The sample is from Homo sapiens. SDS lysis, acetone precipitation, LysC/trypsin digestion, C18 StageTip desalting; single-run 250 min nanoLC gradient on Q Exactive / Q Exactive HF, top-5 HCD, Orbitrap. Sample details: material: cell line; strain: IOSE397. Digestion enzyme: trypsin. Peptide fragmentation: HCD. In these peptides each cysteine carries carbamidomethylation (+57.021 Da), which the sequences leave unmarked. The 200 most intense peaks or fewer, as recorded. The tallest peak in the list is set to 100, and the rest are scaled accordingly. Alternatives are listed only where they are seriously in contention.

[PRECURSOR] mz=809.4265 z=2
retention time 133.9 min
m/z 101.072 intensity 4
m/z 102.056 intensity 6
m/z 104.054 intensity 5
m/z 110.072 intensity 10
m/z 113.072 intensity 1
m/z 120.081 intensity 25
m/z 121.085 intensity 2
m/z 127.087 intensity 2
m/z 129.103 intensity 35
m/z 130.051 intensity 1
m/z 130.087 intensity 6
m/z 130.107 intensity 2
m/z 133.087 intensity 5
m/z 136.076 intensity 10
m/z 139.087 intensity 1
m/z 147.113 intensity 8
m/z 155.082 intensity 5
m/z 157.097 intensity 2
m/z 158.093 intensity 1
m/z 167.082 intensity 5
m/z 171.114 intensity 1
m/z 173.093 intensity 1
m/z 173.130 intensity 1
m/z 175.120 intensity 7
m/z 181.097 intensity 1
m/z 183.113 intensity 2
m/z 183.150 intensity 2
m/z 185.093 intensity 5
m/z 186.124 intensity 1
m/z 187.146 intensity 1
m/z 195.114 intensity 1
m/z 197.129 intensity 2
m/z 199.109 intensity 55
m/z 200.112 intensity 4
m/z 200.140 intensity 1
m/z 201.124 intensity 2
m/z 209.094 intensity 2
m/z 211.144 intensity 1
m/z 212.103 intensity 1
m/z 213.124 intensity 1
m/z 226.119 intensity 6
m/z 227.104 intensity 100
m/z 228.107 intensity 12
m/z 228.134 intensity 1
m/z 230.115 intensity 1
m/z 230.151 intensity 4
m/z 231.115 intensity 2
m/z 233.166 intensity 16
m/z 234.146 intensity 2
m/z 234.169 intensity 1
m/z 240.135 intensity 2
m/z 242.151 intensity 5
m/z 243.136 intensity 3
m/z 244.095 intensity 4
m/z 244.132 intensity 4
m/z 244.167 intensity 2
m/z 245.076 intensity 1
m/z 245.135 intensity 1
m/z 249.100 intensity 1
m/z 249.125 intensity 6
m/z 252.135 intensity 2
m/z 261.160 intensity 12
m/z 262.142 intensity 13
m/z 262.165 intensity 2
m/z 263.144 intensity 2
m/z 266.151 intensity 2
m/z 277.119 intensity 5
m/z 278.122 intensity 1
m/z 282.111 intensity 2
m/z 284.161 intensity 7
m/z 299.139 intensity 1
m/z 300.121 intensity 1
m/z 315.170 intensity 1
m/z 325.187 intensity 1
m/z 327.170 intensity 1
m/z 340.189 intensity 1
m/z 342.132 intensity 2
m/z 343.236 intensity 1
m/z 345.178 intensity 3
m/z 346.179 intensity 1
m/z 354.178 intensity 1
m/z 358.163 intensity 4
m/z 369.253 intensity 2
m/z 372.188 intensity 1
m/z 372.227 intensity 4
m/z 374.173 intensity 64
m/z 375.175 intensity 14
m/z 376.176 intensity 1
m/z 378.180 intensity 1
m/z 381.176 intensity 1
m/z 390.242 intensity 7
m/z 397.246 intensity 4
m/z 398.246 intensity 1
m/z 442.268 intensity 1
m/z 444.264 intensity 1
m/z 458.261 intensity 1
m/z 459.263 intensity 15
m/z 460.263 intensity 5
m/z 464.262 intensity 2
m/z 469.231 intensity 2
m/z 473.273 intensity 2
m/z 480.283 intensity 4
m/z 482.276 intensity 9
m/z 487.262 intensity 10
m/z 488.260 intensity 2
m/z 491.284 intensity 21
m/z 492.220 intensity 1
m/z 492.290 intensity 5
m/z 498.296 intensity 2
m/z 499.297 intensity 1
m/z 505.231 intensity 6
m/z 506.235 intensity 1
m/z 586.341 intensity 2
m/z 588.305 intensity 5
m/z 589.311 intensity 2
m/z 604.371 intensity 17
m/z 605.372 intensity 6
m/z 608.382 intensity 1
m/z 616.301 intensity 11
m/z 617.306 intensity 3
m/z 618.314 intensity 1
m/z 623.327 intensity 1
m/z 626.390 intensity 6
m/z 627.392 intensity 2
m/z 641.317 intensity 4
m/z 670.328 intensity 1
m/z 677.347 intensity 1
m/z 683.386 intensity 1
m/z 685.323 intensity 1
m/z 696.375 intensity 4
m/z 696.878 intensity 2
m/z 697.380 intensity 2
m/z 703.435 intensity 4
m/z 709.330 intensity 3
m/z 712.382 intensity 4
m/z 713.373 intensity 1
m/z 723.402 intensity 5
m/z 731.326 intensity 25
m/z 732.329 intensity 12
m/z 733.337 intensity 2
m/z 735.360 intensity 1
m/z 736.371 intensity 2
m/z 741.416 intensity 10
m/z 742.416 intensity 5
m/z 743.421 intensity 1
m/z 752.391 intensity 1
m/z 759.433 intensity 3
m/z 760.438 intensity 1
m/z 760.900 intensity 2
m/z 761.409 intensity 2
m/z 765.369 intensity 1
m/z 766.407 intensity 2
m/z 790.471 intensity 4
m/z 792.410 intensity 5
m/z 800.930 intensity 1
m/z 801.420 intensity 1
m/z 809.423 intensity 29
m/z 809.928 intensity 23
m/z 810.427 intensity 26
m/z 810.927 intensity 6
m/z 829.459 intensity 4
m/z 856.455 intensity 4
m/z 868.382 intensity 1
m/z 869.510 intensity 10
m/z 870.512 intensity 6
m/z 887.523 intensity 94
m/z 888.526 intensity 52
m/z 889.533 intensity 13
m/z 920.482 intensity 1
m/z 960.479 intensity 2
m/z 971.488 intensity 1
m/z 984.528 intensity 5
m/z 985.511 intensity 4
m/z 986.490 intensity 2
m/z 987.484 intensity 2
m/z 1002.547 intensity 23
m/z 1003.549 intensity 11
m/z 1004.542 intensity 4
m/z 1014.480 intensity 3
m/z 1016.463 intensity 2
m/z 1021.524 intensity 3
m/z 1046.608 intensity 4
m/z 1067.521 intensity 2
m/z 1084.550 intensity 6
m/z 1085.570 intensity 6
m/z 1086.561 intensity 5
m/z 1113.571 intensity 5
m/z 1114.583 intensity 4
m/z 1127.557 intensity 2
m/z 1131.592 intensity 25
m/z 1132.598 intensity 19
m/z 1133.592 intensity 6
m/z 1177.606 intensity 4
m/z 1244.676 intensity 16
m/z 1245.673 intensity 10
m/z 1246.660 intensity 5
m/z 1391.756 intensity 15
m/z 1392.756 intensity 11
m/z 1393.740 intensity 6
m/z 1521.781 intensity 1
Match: PEFLEDPSVLTKDK - 99%
Modified residues: none
Theoretical neutral mass: 1616.8298 Da
Protein: Lamina-associated polypeptide 2, isoform alpha (TMPO, P42166)
Fragment ions:
147.113 y1
262.142 y2
491.284 y4
604.371 y5
703.435 y6
790.471 y7
887.523 y8
444.264 y8++
1002.547 y9
1131.592 y10
1244.676 y11
1391.756 y12
696.375 y12++
760.900 y13++
227.104 b2
374.173 b3
487.262 b4
616.301 b5
731.326 b6
1014.480 b9
1127.557 b10
736.371 b13++
129.103 y1-H2O
130.087 y1-NH3
244.132 y2-H2O
372.227 y3-H2O
473.273 y4-H2O
869.510 y8-H2O
752.391 y13-NH3++
209.094 b2-H2O
199.109 a2
459.263 a4
588.305 a5
986.490 a9
809.423 parent++
157.097 internal PS-CO
167.082 internal PS-H2O
185.093 internal PS
230.151 internal TK
233.166 internal FL-CO
243.136 internal LE
245.076 internal ED
249.125 internal EF-CO
261.160 internal FL
266.151 internal PSV-H2O
277.119 internal EF
282.111 internal DPS-H2O
284.161 internal PSV
300.121 internal DPS
327.170 internal TKD-H2O
342.132 internal EDP
343.236 internal LTK
345.178 internal TKD
358.163 internal LED
397.246 internal PSVL
458.261 internal LTKD
498.296 internal PSVLT
505.231 internal FLED
626.390 internal PSVLTK
102.056 immonium E
120.081 immonium F
121.085 immonium F isotope
130.107 y1-H2O isotope
200.112 a2 isotope
228.107 b2 isotope
234.169 internal FL-CO isotope
245.135 y2-H2O isotope
262.165 internal FL isotope
263.144 y2 isotope
278.122 internal EF isotope
346.179 internal TKD isotope
375.175 b3 isotope
376.176 b3 2nd isotope
398.246 internal PSVL isotope
460.263 a4 isotope
492.290 y4 isotope
506.235 internal FLED isotope
589.311 a5 isotope
605.372 y5 isotope
617.306 b5 isotope
618.314 b5 2nd isotope
627.392 internal PSVLTK isotope
696.878 y12++ isotope
697.380 y12++ 2nd isotope
732.329 b6 isotope
733.337 b6 2nd isotope
809.928 parent++ isotope
810.427 parent++ 2nd isotope
810.927 parent++ 3rd isotope
870.512 y8-H2O isotope
888.526 y8 isotope
889.533 y8 2nd isotope
1003.549 y9 isotope
1132.598 y10 isotope
1133.592 y10 2nd isotope
1245.673 y11 isotope
1392.756 y12 isotope